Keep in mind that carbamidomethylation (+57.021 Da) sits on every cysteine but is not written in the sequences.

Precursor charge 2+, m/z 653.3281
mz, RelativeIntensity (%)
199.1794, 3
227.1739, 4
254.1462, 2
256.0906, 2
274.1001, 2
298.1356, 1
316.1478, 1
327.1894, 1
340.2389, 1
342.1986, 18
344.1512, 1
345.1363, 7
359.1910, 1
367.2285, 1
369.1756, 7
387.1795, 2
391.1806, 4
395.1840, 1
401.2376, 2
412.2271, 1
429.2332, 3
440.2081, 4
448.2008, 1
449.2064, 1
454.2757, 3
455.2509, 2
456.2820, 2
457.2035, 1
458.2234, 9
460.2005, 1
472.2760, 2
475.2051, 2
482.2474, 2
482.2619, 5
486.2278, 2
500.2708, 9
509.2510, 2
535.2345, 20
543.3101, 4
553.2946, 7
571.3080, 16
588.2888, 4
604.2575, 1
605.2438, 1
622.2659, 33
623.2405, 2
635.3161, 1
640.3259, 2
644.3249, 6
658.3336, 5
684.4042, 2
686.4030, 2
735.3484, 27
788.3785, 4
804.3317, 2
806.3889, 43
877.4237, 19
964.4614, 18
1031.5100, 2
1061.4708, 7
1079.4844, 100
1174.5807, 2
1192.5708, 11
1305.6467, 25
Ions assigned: y3 at 391.1806, y4 at 448.2008, y5 at 535.2345, y6 at 622.2659, y7 at 735.3484, y8 at 806.3889, y9 at 877.4237, y10 at 964.4614, y11 at 1079.4844, y12 at 1192.5708, b2 at 227.1739, b3 at 342.1986, b4 at 429.2332, b5 at 500.2708, b6 at 571.3080, y6-H2O at 604.2575, y6-NH3 at 605.2438, y8-H2O at 788.3785, y8-NH3++ at 395.1840, y11-H2O at 1061.4708, b5-H2O at 482.2619, b6-H2O at 553.2946, a2 at 199.1794, a4 at 401.2376, a5 at 472.2760, a6 at 543.3101, prec-H2O++ at 644.3249, prec at 1305.6467, internal DSA-H2O at 256.0906, internal DSA at 274.1001, internal IDS at 316.1478, internal ALSS at 359.1910
Best match: LIDSAALSSGDKE
Conf.: very strong, 99%
Could also be: none
Modifications: none; Monoisotopic mass: 1304.6460 Da; Error: -3.3 ppm; Share of listed intensity explained: 84%; Bond coverage: 10 of 12; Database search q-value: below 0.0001; Protein: Xaa-pro dipeptidyl-peptidase (CCNA_02237, A0A0H3CBJ5); Species: Caulobacter vibrioides; Termini: one end was not made by the enzyme

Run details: The sample is from Caulobacter vibrioides NA1000. Sample conditions: strain: NA1000; medium: PYE. Proteins were digested with trypsin. The spectra were recorded on timsTOF Pro.